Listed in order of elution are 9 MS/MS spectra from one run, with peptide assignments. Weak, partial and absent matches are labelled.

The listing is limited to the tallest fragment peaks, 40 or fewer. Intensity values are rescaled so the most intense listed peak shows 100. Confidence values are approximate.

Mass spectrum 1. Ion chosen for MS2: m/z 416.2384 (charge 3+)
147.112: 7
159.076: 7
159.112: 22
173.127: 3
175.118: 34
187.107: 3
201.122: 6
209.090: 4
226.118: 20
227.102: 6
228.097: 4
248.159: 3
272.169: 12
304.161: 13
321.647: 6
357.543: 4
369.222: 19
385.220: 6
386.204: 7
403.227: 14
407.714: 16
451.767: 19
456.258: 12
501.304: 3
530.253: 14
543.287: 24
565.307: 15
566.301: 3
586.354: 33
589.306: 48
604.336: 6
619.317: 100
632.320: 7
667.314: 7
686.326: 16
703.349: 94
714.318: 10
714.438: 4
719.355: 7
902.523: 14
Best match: GTSVSTKPQLTK, probable
Mods: none; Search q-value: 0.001
Assignments:
586.354  y5
451.767  y8^2
902.523  y8
147.112  y1
159.076  b2
228.097  b3-18
248.159  y2
501.304  y9^2

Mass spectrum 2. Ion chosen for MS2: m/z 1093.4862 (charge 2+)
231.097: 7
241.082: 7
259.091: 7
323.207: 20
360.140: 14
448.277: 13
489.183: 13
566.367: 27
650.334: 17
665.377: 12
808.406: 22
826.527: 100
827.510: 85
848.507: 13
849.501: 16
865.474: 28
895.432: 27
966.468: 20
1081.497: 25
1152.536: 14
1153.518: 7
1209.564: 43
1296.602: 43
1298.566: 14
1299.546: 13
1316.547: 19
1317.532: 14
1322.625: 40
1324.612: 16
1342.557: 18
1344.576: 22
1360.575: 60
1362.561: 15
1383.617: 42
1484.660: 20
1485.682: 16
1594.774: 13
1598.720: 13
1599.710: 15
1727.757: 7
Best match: VTEEENTSSGADASSASDTTVK, confident
Mods: none; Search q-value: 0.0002
Assignments:
1360.575  b14-18
1296.602  y14
1209.564  y13
1383.617  y15
895.432  y9
1081.497  y11
808.406  y8
1484.660  y16
966.468  y10
650.334  y6
1599.710  y17+i
1152.536  y12
360.140  internal TEE
448.277  y4
489.183  internal TEEE
1598.720  y17
1727.757  y18

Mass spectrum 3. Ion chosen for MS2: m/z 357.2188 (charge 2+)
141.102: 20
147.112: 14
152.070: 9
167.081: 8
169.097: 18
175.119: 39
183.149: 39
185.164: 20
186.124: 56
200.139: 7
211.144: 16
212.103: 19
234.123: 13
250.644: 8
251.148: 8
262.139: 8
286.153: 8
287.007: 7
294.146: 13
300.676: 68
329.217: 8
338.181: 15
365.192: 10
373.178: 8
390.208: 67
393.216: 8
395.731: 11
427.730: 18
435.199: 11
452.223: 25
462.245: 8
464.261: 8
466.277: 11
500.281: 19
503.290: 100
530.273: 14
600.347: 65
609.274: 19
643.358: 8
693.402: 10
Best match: no reliable match

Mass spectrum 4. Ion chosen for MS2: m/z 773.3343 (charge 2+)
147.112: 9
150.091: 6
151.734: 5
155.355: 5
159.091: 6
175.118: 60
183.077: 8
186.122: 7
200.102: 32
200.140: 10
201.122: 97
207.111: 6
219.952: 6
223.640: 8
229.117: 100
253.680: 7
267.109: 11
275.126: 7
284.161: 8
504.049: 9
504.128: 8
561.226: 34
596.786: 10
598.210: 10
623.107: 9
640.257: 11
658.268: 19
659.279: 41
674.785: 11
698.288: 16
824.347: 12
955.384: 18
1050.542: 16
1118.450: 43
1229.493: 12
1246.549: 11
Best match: unassigned

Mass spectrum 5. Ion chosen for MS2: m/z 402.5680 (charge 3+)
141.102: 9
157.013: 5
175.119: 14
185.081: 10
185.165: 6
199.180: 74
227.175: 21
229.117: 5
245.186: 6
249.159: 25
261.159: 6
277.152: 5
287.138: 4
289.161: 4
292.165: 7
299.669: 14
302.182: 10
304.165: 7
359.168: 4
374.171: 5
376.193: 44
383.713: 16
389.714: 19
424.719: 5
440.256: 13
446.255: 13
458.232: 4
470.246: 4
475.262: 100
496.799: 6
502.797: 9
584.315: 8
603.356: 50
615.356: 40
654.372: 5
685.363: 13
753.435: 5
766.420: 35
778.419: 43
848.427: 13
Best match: unknown

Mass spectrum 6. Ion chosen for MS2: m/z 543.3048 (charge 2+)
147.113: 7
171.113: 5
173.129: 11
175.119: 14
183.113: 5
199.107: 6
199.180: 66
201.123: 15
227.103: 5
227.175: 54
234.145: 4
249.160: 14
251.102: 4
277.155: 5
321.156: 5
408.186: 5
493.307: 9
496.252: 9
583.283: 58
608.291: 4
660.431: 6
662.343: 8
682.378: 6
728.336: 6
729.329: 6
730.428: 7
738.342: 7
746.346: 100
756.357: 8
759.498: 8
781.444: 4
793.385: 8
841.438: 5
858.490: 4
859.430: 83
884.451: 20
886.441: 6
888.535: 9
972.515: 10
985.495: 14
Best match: LLIYSASYR, confident
Mods: none; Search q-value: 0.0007
Assignments:
746.346  y6
859.430  y7
199.180  a2
583.283  y5
227.175  b2
249.160  internal IY-28
175.119  y1
972.515  y8
496.252  y4
728.336  y6-18
408.186  y3-17
321.156  y2-17
277.155  internal IY
251.102  internal YS

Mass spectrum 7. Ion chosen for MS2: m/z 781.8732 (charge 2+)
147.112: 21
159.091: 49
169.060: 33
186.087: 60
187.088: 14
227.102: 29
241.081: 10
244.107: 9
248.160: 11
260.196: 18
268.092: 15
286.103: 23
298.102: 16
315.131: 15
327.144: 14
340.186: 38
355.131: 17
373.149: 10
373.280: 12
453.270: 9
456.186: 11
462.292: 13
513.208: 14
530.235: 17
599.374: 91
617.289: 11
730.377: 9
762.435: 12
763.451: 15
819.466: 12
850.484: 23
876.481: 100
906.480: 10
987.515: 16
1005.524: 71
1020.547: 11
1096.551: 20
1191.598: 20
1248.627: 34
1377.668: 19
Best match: GQEGWEGGYPEIIK, probable
Mods: none; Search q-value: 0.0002
Assignments:
876.481  y8
599.374  y5
1005.524  y9
186.087  b2
159.091  imm. W
340.186  internal PEI
1248.627  y11
169.060  b2-17
227.102  internal PE
147.112  y1
1191.598  y10
1377.668  y12
260.196  y2
298.102  b3-17
987.515  y9-18
315.131  b3
819.466  y7
373.280  y3
762.435  y6
373.149  internal EGW
453.270  internal PEII
244.107  internal GW

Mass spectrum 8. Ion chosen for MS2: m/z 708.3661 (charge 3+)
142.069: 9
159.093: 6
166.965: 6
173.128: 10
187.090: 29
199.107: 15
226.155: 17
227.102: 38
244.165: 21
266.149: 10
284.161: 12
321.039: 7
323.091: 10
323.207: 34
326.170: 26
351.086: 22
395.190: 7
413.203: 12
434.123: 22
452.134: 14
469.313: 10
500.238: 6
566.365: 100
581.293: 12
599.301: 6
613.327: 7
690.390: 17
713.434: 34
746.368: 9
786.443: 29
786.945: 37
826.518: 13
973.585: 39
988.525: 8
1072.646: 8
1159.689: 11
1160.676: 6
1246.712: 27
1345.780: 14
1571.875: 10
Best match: unassigned

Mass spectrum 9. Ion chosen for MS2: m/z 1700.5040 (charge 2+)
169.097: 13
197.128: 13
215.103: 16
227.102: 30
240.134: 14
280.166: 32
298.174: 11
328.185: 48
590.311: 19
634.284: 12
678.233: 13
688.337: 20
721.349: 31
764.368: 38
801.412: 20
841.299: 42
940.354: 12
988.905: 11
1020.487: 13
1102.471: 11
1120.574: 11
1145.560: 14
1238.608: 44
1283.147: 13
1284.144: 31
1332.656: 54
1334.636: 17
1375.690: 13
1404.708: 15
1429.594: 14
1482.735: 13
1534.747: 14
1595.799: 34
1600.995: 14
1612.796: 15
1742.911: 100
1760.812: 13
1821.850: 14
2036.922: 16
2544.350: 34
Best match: unidentified

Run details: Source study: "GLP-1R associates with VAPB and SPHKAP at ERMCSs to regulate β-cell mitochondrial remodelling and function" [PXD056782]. Organism(s): Rattus norvegicus. Anti-FLAG bead pull-down of SNAP/FLAG-hGLP-1R from INS-1 832/3 lysates; on-bead trypsin digestion in 1 M urea, C18 desalting; nano-LC on 75 cm C18 column, 90 min gradient; Q Exactive positive-mode DDA top-12 HCD. Digestion of the proteins employed trypsin. Mass spectrometer: Q Exactive. Fragmentation method: HCD.